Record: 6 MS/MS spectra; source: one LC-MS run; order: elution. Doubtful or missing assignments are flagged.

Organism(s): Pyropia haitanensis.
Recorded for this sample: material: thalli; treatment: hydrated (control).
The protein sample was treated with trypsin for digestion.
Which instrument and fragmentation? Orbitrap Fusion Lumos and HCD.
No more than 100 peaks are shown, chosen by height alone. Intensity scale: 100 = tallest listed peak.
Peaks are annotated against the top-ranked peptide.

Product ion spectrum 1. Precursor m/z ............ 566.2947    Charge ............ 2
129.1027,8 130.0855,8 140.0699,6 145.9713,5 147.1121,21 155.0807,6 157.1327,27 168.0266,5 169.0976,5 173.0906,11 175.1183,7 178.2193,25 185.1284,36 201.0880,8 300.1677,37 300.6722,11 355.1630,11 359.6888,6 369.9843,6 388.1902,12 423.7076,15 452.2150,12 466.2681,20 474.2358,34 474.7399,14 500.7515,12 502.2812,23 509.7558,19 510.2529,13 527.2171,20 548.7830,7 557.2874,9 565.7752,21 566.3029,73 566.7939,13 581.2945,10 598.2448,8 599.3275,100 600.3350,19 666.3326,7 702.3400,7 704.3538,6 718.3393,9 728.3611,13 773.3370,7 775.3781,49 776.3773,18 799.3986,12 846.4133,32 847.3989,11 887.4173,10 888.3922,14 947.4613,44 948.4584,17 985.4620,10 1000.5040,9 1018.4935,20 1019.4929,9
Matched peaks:
- y1-H2O, 129.1027
- y1-NH3, 130.0855
- y1, 147.1121
- int AT-H2O, 155.0807
- a2, 157.1327
- int AT, 173.0906
- b2, 185.1284
- y7²⁺, 388.1902
- y8²⁺, 423.7076
- y4, 466.2681
- y9²⁺, 474.2358
- y9²⁺ 13C, 474.7399
- y10-H2O²⁺, 500.7515
- y10²⁺, 509.7558
- y10²⁺ 13C, 510.2529
- parent-H2O²⁺, 557.2874
- y5, 581.2945
- b7, 666.3326
- y6, 718.3393
- y7, 775.3781
- y7 13C, 776.3773
- y8, 846.4133
- y9, 947.4613
- y9 13C, 948.4584
- b10, 985.4620
- y10-H2O, 1000.5040
- y10, 1018.4935
- y10 13C, 1019.4929
Suggested sequence: LATAGHDYGVK
Estimated confidence: 99%
Intensity explained: 50% | Cleavages seen: 8 of 10 | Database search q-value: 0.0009 | Peptide ends: one end was not made by the enzyme

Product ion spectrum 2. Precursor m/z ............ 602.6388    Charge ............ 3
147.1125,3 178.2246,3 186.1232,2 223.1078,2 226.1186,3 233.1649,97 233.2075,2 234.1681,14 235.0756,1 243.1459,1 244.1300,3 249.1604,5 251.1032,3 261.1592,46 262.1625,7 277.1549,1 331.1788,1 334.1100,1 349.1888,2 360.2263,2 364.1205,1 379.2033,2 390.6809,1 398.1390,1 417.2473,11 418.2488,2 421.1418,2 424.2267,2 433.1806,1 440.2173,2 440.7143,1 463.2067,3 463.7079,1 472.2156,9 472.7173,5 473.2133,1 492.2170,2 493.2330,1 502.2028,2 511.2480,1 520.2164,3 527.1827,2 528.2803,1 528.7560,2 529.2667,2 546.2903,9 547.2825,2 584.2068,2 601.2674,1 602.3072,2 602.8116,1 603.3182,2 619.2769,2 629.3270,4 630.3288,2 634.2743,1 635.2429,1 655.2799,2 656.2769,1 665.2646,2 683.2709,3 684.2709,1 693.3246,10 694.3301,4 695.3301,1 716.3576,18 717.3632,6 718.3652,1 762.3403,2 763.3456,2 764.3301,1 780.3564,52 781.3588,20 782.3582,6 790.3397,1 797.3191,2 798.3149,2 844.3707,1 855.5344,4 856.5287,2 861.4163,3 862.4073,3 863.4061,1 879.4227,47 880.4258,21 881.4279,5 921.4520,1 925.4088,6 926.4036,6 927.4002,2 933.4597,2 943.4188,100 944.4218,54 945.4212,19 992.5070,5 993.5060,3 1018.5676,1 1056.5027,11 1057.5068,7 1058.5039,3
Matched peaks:
- y1, 147.1125
- int YS-CO, 223.1078
- int SM[Oxidation], 235.0756
- y2-H2O, 243.1459
- y2-NH3, 244.1300
- int LY-CO, 249.1604
- int YS, 251.1032
- y2, 261.1592
- y2 13C, 262.1625
- int LY, 277.1549
- int M[Oxidation]EG, 334.1100
- y3, 360.2263
- int SM[Oxidation]E, 364.1205
- y7²⁺, 390.6809
- int YSM[Oxidation], 398.1390
- y4, 417.2473
- y4 13C, 418.2488
- int SM[Oxidation]EG, 421.1418
- int FLY, 424.2267
- y8-CH4SO²⁺, 440.2173
- y8-H2O²⁺, 463.2067
- y8-H2O²⁺ 13C, 463.7079
- y8²⁺, 472.2156
- y8²⁺ 13C, 472.7173
- int YSM[Oxidation]E, 527.1827
- y5-H2O, 528.2803
- y9²⁺, 528.7560
- y5-NH3, 529.2667
- y5, 546.2903
- b8-NH3²⁺, 547.2825
- y6-CH4SO, 629.3270
- y6-CH4SO 13C, 630.3288
- y6, 693.3246
- y6 13C, 694.3301
- y6 13C2, 695.3301
- y7-CH4SO, 716.3576
- y7-CH4SO 13C, 717.3632
- y7-CH4SO 13C2, 718.3652
- y7-H2O, 762.3403
- y7-H2O 13C, 763.3456
- y7, 780.3564
- y7 13C, 781.3588
- y7 13C2, 782.3582
- y8-CH4SO, 879.4227
- y8-CH4SO 13C, 880.4258
- y8-CH4SO 13C2, 881.4279
- y8-H2O, 925.4088
- y8, 943.4188
- y8 13C, 944.4218
- y8 13C2, 945.4212
- y9-CH4SO, 992.5070
- y9-CH4SO 13C, 993.5060
- y9, 1056.5027
- y9 13C, 1057.5068
- y9 13C2, 1058.5039
Suggested sequence: WKERFLYSM[Oxidation]EGVNK at M+3
Estimated confidence: 99%
Intensity explained: 74% | Cleavages seen: 9 of 13

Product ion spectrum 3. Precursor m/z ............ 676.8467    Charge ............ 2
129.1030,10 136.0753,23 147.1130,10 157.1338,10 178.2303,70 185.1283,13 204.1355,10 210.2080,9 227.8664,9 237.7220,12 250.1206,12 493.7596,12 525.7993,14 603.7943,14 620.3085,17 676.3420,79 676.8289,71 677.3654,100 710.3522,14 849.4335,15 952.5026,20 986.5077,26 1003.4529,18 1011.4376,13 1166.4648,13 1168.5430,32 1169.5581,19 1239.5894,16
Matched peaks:
- y1-H2O, 129.1030
- immonium Y, 136.0753
- y1, 147.1130
- a2, 157.1338
- b2, 185.1283
- y2, 204.1355
- b9²⁺, 493.7596
- b11²⁺, 603.7943
- y11²⁺, 620.3085
- b8, 849.4335
- y8, 952.5026
- b9, 986.5077
- y10, 1168.5430
- y11, 1239.5894
Suggested sequence: LASEELAIHYGK, carrying a sodium ion in place of a proton (+21.982 Da) at an undetermined site
Estimated confidence: 90%

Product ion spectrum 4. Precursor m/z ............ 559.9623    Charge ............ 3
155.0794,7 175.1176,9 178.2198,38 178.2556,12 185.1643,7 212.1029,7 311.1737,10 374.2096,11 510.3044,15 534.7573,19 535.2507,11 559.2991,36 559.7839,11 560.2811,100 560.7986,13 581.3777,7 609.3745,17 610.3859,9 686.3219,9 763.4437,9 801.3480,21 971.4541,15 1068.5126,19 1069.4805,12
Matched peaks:
- int PN, 212.1029
- int PNV, 311.1737
- b5, 510.3044
- y9²⁺, 534.7573
- a6, 581.3777
- b6, 609.3745
- y5, 686.3219
- b8, 763.4437
- y6, 801.3480
- y8, 971.4541
- y9, 1068.5126
Suggested sequence: GLKPNVPGIDNFYDK at M+1
Estimated confidence: 90%
Intensity explained: 35% | Cleavages seen: 6 of 14 | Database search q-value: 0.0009

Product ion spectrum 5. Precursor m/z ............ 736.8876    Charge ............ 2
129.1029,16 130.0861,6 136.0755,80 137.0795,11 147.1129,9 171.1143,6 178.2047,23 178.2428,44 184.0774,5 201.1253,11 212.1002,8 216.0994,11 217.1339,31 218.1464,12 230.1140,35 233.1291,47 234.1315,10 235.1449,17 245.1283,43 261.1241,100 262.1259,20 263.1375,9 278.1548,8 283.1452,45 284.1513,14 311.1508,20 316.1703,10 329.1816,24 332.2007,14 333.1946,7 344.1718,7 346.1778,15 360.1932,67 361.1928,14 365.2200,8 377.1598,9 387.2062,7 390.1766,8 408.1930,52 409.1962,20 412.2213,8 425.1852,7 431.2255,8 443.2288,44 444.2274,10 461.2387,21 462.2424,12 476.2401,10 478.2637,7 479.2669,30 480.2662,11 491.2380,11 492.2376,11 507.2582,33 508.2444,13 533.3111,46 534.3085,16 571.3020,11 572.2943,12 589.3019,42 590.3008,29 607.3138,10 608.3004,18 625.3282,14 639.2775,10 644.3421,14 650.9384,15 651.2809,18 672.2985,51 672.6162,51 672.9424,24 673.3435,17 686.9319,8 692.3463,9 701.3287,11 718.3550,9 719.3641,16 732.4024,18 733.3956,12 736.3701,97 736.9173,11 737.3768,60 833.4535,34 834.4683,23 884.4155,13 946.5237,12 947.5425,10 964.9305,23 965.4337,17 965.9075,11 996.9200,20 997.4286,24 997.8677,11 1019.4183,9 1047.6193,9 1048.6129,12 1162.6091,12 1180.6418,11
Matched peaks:
- y1-H2O, 129.1029
- y1-NH3, 130.0861
- immonium Y, 136.0755
- immonium Y 13C, 137.0795
- y1, 147.1129
- y2-NH3, 201.1253
- y2, 218.1464
- a2, 283.1452
- a2 13C, 284.1513
- y3, 365.2200
- b3, 425.1852
- y5, 533.3111
- y6-NH3, 644.3421
- y7, 732.4024
- y8, 833.4535
- y9, 946.5237
Suggested sequence: YFNTLTAQPAFAK at M+1
Estimated confidence: 95%
Intensity explained: 17% | Cleavages seen: 8 of 12 | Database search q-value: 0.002

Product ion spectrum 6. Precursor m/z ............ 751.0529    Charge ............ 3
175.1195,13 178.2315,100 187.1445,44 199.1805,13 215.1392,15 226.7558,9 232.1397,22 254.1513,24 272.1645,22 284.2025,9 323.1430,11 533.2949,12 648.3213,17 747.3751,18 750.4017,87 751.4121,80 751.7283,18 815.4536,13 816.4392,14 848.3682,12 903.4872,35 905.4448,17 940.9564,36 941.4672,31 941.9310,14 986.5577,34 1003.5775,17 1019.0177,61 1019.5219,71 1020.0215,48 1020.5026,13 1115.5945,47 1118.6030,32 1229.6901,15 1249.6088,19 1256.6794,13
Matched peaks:
- y1, 175.1195
- a2, 187.1445
- b2, 215.1392
- y2, 232.1397
- b3-H2O, 254.1513
- b3, 272.1645
- y6, 648.3213
- y7, 747.3751
- y9, 903.4872
- y17²⁺, 905.4448
- y18²⁺, 940.9564
- y20²⁺, 1019.0177
- y20²⁺ 13C, 1019.5219
- y20²⁺ 13C2, 1020.0215
- b12, 1249.6088
Suggested sequence: TIGVALNLESDNVGVVLMGDGR with a sodium ion in place of a proton (+21.982 Da) (unlocalised)
Estimated confidence: 40%
Runners-up: anything else 60%